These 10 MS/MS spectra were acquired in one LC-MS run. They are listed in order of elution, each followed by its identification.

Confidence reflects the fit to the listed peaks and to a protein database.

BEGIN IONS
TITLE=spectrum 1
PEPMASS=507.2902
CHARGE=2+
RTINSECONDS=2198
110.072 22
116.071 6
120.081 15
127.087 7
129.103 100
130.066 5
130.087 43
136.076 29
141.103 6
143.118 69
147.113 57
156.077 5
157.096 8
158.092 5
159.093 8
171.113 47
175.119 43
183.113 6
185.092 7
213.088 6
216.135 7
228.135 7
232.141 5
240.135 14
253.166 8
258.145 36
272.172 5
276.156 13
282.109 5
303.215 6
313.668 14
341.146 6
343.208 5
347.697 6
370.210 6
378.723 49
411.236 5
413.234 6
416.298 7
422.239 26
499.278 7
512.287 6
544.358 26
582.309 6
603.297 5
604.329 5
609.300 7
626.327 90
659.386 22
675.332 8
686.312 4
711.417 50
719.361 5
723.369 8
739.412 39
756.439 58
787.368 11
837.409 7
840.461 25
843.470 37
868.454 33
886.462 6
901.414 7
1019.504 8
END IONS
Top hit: GLSPDQIKR [99%]
Chemical formula: C43H76N14O14
Precursor error: -0.7 ppm
Protein: Calcium-transporting ATPase (100302733, C7AQP4)
Precursor neutral mass: 1012.566 Da
Identified fragments: 143.118: a2; 157.096: int SP-28; 158.092: y1-17; 171.113: b2; 175.119: y1; 185.092: int SP; 213.088: int PD; 240.135: b3-18; 258.145: b3; 303.215: y2; 341.146: int PDQ; 370.210: y6-17^2; 378.723: y6^2; 413.234: y7-18^2; 416.298: y3; 422.239: y7^2; 544.358: y4; 659.386: y5; 739.412: y6-17; 756.439: y6; 843.470: y7

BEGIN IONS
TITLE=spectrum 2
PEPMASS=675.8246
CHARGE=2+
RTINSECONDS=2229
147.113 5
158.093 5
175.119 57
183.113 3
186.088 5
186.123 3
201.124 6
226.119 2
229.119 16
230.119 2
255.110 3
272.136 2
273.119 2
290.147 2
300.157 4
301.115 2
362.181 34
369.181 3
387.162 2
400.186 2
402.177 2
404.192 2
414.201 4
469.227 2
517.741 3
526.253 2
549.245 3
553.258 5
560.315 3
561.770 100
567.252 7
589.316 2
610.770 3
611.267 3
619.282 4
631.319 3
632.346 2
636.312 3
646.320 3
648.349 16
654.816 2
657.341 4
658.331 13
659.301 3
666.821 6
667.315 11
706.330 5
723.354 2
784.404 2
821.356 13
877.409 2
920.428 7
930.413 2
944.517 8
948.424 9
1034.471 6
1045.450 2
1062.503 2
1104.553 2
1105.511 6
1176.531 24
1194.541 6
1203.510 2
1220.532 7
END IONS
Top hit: LDANVDRYNDR [99%]
Chemical formula: C55H87N19O21
Precursor error: +1.7 ppm
Precursor neutral mass: 1349.635 Da
Identified fragments: 158.093: y1-17; 175.119: y1; 186.088: int AN; 201.124: a2; 229.119: b2; 272.136: y2-18; 273.119: y2-17; 290.147: y2; 300.157: b3; 301.115: int DAN; 362.181: y5^2; 387.162: y3-17; 400.186: int DANV; 404.192: y3; 414.201: b4; 469.227: y7^2; 517.741: y8-17^2; 526.253: y8^2; 549.245: y4-18; 553.258: y9-17^2; 561.770: y9^2; 567.252: y4; 610.770: y10-17^2; 611.267: b6-17; 619.282: y10^2; 666.821: parent-18^2; 667.315: parent-17^2; 706.330: y5-17; 723.354: y5; 784.404: b7; 821.356: y6-17; 920.428: y7-17; 1034.471: y8-17; 1105.511: y9-17; 1176.531: b10; 1220.532: y10-17

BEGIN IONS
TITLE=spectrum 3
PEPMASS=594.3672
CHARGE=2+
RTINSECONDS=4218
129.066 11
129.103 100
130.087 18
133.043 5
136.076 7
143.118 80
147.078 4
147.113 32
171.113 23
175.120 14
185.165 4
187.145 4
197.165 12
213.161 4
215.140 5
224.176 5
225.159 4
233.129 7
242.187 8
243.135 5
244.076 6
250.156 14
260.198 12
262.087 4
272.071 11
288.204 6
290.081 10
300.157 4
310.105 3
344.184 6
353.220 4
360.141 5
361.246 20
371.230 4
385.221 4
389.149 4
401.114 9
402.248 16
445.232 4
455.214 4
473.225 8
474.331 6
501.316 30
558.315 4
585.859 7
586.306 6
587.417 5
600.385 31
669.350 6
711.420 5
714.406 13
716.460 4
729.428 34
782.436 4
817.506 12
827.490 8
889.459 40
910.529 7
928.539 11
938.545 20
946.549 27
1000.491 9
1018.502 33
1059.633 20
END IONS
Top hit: KLETELITLK [99%]
Chemical formula: C54H98N12O17
Precursor error: +2.2 ppm
Protein: Calcyclin-binding protein (101741265, A0A8R1WKK1)
Precursor neutral mass: 1186.720 Da
Identified fragments: 129.103: y1-18; 130.087: y1-17; 147.113: y1; 224.176: b2-18; 225.159: b2-17; 242.187: b2; 260.198: y2; 344.184: int LET; 353.220: b3-18; 360.141: int ETE; 361.246: y3; 371.230: b3; 473.225: int LETE; 474.331: y4; 585.859: parent-17^2; 587.417: y5; 714.406: b6; 716.460: y6; 817.506: y7; 827.490: b7; 910.529: b8-18; 928.539: b8; 946.549: y8; 1059.633: y9

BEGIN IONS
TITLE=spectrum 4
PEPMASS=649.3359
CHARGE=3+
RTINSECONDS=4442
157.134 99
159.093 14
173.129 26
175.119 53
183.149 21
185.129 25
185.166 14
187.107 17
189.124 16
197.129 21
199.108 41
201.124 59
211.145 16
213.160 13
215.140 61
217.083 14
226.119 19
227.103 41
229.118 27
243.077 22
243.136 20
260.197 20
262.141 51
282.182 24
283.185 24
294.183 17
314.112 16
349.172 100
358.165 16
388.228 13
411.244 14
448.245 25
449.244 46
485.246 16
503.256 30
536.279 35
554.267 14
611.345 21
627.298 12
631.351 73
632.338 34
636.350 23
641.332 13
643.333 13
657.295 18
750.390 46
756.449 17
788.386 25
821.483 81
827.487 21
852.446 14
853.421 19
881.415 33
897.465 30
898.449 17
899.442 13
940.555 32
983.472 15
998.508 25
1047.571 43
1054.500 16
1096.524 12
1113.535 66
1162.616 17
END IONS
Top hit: ELKFDEHPEPIYSTLK [90%]
Chemical formula: C90H136N20O28
Precursor error: +1.3 ppm
Precursor neutral mass: 1944.986 Da
Identified fragments: 215.140: a2; 243.136: b2; 260.197: y2; 411.244: y7^2; 503.256: int EPIY; 554.267: b9-18^2; 611.345: y5; 643.333: parent-18^3; 788.386: y13^2; 821.483: y7; 852.446: y14^2; 881.415: b7-18; 899.442: b7; 1047.571: y9

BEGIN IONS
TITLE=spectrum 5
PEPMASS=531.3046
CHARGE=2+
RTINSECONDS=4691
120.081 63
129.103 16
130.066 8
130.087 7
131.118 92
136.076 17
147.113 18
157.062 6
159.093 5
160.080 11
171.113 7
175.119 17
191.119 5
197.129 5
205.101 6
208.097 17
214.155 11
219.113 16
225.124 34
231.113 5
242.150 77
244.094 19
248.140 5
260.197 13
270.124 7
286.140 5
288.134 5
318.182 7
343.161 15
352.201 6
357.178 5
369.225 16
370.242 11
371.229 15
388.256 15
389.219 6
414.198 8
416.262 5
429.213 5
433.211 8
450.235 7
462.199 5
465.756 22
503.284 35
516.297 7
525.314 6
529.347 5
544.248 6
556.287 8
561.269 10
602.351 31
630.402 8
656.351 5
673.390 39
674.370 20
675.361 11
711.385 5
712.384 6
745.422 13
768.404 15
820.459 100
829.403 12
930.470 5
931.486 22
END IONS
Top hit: LQFAVDQLK [99%]
Chemical formula: C49H80N12O14
Precursor error: +2.8 ppm
Protein: BRO1 domain-containing protein (A0A8R1WH06)
Precursor neutral mass: 1060.595 Da
Identified fragments: 120.081: Imm-F; 129.103: y1-18; 130.087: y1-17; 147.113: y1; 171.113: int AV; 191.119: int FA-28; 214.155: a2; 219.113: int FA; 225.124: b2-17; 242.150: b2; 244.094: int DQ; 260.197: y2; 286.140: int AVD; 318.182: int FAV; 343.161: int VDQ; 357.178: int DQL; 371.229: y3-17; 388.256: y3; 389.219: b3; 414.198: int AVDQ; 433.211: int FAVD; 465.756: y8-18^2; 503.284: y4; 602.351: y5; 673.390: y6; 820.459: y7; 931.486: y8-17
Further peaks fit a co-eluting peptide: SRPALADGFGTFPPR (3+, m/z 530.28): 175.119: y1; 369.225: y3; 516.297: y4; 525.314: b5; 711.385: b7; 768.404: b8

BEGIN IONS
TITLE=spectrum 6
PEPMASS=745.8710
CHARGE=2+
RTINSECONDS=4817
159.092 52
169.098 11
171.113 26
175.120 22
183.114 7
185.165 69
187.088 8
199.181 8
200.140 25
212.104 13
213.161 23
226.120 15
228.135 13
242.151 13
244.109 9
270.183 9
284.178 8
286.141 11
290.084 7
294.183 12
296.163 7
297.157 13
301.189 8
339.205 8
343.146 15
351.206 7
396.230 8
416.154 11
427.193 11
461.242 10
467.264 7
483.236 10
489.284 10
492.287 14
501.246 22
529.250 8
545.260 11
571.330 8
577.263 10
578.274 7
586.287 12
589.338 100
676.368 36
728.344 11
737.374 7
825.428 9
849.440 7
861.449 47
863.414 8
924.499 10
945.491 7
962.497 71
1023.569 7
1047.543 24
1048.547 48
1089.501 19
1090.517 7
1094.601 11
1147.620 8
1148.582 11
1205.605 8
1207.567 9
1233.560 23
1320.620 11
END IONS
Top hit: GLDGWTGQSPPTFK [99%]
Chemical formula: C68H99N17O21
Precursor error: +4.9 ppm
Protein: Dihydropyrimidine dehydrogenase [NADP(+)] (A0A8R1WP71)
Precursor neutral mass: 1489.727 Da
Identified fragments: 159.092: Imm-W; 171.113: b2; 286.141: b3; 294.183: y2; 296.163: int PPT; 492.287: y4; 501.246: a5; 529.250: b5; 571.330: y5-18; 589.338: y5; 676.368: y6; 861.449: y8; 962.497: y9; 1148.582: y10; 1205.605: y11; 1320.620: y12

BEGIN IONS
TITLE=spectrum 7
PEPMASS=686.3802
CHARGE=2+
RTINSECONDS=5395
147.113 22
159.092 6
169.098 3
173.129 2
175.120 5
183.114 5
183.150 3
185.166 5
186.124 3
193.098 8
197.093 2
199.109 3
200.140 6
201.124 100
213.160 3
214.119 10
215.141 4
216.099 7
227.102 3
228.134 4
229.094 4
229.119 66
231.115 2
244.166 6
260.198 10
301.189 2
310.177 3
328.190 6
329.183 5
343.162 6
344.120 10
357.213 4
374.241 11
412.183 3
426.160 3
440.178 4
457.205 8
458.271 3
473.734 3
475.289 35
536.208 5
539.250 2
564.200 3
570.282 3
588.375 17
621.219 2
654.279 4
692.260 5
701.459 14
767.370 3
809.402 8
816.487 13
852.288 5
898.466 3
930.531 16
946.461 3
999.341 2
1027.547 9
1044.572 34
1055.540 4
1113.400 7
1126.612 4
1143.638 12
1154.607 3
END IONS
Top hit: DLVNNDLITNIK [99%]
Chemical formula: C59H102N16O21
Precursor error: +3.9 ppm
Protein: Vitellogenin domain-containing protein (101743290, A0A8R2M810)
Precursor neutral mass: 1370.746 Da
Identified fragments: 147.113: y1; 185.166: int LV-28; 186.124: int VN-28; 200.140: int NI-28; 201.124: a2; 213.160: int LV; 214.119: int VN; 215.141: int IT; 216.099: int TN; 228.134: int NI; 229.094: int NN; 229.119: b2; 260.198: y2; 310.177: b3-18; 328.190: b3; 329.183: int ITN; 343.162: int NDL; 344.120: int NND; 357.213: y3-17; 374.241: y3; 457.205: int NNDL; 475.289: y4; 539.250: b5-17; 588.375: y5; 654.279: b6-17; 701.459: y6; 816.487: y7; 930.531: y8; 1027.547: y9-17; 1044.572: y9; 1126.612: y10-17; 1143.638: y10

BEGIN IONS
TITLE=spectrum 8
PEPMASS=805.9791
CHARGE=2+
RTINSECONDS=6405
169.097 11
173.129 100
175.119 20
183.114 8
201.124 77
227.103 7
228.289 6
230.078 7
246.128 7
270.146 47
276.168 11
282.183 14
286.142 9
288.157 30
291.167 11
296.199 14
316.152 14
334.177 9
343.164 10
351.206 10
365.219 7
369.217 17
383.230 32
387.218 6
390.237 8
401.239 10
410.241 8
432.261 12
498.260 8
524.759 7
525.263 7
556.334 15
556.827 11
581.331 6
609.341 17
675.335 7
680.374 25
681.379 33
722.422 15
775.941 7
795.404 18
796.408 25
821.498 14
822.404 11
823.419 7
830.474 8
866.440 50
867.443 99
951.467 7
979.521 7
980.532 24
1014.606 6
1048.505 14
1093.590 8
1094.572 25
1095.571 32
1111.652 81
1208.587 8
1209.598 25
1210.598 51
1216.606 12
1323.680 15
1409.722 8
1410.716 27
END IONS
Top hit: LSLSVPALQQAIVSGK [90%]
Chemical formula: C72H127N19O22
Precursor error: +2.1 ppm
Precursor neutral mass: 1609.944 Da
Identified fragments: 173.129: a2; 183.114: b2-18; 201.124: b2; 282.183: int PAL; 291.167: y3; 296.199: b3-18; 383.230: b4-18; 390.237: y4; 401.239: b4; 410.241: int PALQ; 556.334: y11^2; 609.341: int PALQQA; 830.474: y8; 1014.606: y10; 1111.652: y11
Further peaks fit a co-eluting peptide: SLSLDNIADTFGVTR (2+, m/z 804.92): 175.119: y1; 276.168: y2; 288.157: b3; 432.261: y4; 680.374: y6; 795.404: y7; 866.440: y8; 979.521: y9

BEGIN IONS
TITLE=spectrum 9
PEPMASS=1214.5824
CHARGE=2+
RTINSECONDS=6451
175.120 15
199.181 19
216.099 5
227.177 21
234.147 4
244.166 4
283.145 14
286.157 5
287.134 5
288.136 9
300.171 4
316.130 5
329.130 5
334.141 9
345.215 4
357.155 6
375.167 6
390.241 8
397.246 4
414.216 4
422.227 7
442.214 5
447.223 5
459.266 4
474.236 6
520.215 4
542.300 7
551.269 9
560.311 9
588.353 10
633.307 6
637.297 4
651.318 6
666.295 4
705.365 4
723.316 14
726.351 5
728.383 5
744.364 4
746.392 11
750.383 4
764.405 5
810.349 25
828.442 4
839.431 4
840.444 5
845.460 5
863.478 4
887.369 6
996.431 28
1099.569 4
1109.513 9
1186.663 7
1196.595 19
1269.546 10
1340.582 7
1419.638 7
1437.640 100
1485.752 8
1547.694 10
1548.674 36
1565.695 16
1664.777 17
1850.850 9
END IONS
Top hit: LIYSTWVQPAC(+57.02)IWSGDESTSK [99%]
Chemical formula: C109H162N26O35S
Precursor error: +3.5 ppm
Protein: Peptidase S1 domain-containing protein (A0A8R1WIG0)
Precursor neutral mass: 2427.150 Da
Identified fragments: 199.181: a2; 227.177: b2; 234.147: y2; 286.157: int WV; 288.136: int TW; 300.171: int IW; 329.130: int PAC(+57.02); 357.155: int STW-18; 375.167: int STW; 390.241: b3; 414.216: int WVQ; 422.227: y4; 442.214: int PAC(+57.02)I; 459.266: b4-18; 474.236: int STWV; 551.269: y5; 560.311: b5-18; 666.295: y6; 723.316: y7; 746.392: b6-18; 764.405: b6; 810.349: y8; 845.460: b7-18; 863.478: b7; 996.431: y9; 1109.513: y10; 1269.546: y11; 1340.582: y12; 1419.638: y13-18; 1437.640: y13; 1547.694: y14-18; 1548.674: y14-17; 1565.695: y14; 1664.777: y15; 1850.850: y16

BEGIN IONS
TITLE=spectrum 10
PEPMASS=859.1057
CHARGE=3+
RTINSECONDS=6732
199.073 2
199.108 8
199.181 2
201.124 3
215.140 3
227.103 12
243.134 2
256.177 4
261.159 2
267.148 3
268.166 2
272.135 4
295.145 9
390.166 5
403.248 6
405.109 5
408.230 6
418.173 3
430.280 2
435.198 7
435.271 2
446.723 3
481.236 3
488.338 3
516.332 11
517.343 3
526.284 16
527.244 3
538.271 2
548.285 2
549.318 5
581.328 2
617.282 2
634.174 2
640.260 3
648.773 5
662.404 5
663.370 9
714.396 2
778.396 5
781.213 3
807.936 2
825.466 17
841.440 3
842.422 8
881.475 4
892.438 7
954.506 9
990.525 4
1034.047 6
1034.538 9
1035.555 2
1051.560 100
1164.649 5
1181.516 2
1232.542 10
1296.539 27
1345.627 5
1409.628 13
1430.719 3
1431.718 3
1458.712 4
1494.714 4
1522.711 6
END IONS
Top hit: LEEHSAFFAGLPDVVDRFDAALR [90%]
Chemical formula: C117H175N31O35
Precursor error: +3.3 ppm
Precursor neutral mass: 2574.295 Da
Identified fragments: 215.140: a2; 243.134: b2; 430.280: y4; 481.236: b8^2; 581.328: y10^2; 778.396: y21^3; 807.936: y15^2; 881.475: y16^2; 990.525: y18^2; 1034.047: y19^2

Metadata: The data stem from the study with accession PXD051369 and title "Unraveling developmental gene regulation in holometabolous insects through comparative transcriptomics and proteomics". The sample is from Bombyx mori. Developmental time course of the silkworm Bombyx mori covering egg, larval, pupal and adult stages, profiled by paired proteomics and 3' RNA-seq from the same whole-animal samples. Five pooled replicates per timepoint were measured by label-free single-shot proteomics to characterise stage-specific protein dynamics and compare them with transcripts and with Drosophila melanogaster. Recorded for this sample: material: whole animal; time: pupa, day 3 post-pupation; stage: pupa. enzyme=trypsin. Spectra were acquired by HCD fragmentation; the instrument was Orbitrap Exploris 480.